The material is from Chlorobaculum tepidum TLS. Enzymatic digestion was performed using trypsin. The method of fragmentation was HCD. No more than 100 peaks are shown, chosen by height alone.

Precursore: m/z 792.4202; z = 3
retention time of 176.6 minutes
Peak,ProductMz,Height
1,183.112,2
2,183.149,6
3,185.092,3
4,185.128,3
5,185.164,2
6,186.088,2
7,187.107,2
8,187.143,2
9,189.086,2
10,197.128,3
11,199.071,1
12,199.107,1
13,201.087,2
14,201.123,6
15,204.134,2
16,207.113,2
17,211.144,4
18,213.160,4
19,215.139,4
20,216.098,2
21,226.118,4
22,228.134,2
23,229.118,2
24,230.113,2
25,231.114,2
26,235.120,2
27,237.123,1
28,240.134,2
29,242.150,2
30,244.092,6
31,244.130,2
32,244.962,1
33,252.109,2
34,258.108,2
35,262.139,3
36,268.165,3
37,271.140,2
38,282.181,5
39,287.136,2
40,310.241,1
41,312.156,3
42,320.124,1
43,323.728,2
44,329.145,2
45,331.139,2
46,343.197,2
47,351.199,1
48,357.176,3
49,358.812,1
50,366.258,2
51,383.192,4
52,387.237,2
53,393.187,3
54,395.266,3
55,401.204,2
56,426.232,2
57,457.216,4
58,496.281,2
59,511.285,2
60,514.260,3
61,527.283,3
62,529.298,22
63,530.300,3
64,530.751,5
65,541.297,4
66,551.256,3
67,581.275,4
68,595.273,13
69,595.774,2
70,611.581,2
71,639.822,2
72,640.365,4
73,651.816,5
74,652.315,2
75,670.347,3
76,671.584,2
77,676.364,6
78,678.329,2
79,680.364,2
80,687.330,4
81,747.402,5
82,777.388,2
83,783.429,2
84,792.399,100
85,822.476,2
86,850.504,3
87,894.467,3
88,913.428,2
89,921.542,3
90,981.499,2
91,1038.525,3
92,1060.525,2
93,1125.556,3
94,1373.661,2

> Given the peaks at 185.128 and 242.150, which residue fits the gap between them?
That is a gap of 57.022, so it matches glycine (G) (residue mass 57.021).

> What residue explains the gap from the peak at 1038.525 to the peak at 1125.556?
Gap of 87.031 observed, consistent with residue mass 87.032 for serine (S).

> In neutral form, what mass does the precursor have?
It is 2374.239 Da, since (m/z − 1.00728) × 3 gives that value.

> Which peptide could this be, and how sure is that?
- LAGAEVVPLALSESGSFAFPGIDK: 99%

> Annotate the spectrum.
| m/z | ion |
|---|---|
| 185.128 | b2 |
| 242.150 | b3 |
| 244.130 | y2-H2O |
| 258.108 | int(GAE) |
| 262.139 | y2 |
| 268.165 | int(PGI) |
| 282.181 | int(PLA) |
| 329.145 | int(AGAE) |
| 357.176 | int(GAEV) |
| 383.192 | int(PGID) |
| 395.266 | int(PLAL) |
| 401.204 | int(ALSE) |
| 511.285 | y5-H2O |
| 529.298 | y5 |
| 530.300 | y5 isotope |
| 541.297 | b6 |
| 640.365 | b7 |
| 676.364 | y6 |
| 747.402 | y7 |
| 850.504 | b9 |
| 894.467 | y8 |
| 921.542 | b10 |
| 981.499 | y9 |
| 1038.525 | y10 |
| 1125.556 | y11 |

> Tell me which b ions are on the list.
b2, b3, b6, b7, b9 and b10.

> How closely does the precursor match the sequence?
Theoretical m/z = 792.4213, thus error = -1.4 ppm.

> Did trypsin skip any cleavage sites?
Count: 0.